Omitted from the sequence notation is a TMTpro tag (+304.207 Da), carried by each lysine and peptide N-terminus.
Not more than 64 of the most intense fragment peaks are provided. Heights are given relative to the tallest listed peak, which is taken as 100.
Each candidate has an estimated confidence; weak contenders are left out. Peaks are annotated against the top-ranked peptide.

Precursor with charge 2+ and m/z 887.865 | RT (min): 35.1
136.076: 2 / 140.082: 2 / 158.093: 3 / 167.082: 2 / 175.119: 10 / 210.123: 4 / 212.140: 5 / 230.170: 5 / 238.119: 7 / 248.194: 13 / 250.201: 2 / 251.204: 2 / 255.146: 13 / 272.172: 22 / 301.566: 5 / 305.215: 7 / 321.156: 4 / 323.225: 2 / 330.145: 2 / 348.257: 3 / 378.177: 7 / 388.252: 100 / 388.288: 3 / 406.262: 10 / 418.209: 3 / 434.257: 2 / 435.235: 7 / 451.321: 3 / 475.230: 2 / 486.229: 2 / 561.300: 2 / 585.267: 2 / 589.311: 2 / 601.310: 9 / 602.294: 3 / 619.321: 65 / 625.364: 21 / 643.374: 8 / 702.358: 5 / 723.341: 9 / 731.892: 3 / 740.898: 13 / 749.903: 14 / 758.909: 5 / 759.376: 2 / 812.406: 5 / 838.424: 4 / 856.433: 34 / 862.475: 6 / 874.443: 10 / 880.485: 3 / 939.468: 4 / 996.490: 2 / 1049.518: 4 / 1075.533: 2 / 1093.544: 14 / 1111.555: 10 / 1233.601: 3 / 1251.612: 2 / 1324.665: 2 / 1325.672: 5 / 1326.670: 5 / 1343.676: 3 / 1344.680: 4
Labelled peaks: 175.12: y1 +R; 272.17: y2 +P; 435.24: y3 +Y; 619.32: y5 +PS; 486.23: b1 +T(ph); 158.09: y1-NH3; 255.15: y2-NH3; 418.21: y3-NH3; 601.31: y5-H2O; 602.29: y5-NH3; 702.36: y6-H3PO4; 759.38: y7-H3PO4; 856.43: y8-H3PO4; 723.34: b4-H3PO4; 136.08: immonium Y; 305.22: whole tag
Candidates:
#1 T(ph)PGT(ph)PGT(ph)PSYPR (0.98)
Elemental formula: C62[13C]7H111N16[15N]2O30P3
Intensity explained: 36%
Cleavages seen: 5 of 11
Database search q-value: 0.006
Source protein: Microtubule-associated protein 2 (Map2, P20357)
Residues the ladder does not order: P2-T7, P8-S9

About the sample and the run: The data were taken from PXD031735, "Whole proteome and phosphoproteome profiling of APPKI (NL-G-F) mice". The sample material stems from Mus musculus. Sample details: material: brain. Proteins were subjected to digestion with trypsin. Fragment spectra were generated by HCD and measured on Q Exactive HF.